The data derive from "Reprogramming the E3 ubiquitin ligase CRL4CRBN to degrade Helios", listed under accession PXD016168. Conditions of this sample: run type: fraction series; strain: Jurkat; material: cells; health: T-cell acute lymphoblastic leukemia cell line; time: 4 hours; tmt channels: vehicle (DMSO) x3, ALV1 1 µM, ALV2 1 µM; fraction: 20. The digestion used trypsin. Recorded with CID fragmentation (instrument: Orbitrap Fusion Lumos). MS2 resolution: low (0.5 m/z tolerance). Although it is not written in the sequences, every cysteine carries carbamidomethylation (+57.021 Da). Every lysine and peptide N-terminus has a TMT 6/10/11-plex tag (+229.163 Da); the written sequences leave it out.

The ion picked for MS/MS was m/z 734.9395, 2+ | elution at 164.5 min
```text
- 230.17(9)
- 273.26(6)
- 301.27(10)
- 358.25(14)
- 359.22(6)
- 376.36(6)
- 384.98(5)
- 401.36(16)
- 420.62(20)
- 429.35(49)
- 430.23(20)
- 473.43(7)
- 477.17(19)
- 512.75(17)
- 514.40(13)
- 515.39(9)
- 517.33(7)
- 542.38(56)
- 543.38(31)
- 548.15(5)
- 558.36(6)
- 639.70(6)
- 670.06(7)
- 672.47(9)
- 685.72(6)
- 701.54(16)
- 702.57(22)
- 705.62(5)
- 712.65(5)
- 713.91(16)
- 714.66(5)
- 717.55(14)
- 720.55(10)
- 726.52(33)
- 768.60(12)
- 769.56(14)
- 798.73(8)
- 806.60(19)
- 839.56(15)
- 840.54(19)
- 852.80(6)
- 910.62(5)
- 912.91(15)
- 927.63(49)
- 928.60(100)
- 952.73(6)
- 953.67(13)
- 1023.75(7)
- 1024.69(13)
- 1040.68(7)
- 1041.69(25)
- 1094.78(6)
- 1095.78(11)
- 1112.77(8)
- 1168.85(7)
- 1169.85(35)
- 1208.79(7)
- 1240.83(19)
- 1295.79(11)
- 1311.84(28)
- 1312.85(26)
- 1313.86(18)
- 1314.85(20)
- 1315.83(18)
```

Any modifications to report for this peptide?
Nope.

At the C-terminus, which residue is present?
Arginine, written R.

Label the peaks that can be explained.
542.38 -> b4; 429.35 -> b3; 927.63 -> y9; 401.36 -> a3; 701.54 -> y7; 839.56 -> b7; 358.25 -> b2; 514.40 -> a4; 768.60 -> b6; 301.27 -> b1; 1040.68 -> y10; 1168.85 -> y12; 517.33 -> y5; 639.70 -> b5; 952.73 -> b8; 273.26 -> a1; 910.62 -> y9-NH3

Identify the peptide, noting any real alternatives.
* AGALPEAIAALSR (confident, 99%)

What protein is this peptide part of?
Tubulin epsilon and delta complex protein 1 (TEDC1, Q86SX3), residues 16 to 28.

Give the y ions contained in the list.
y5, y7, y9, y10 and y12.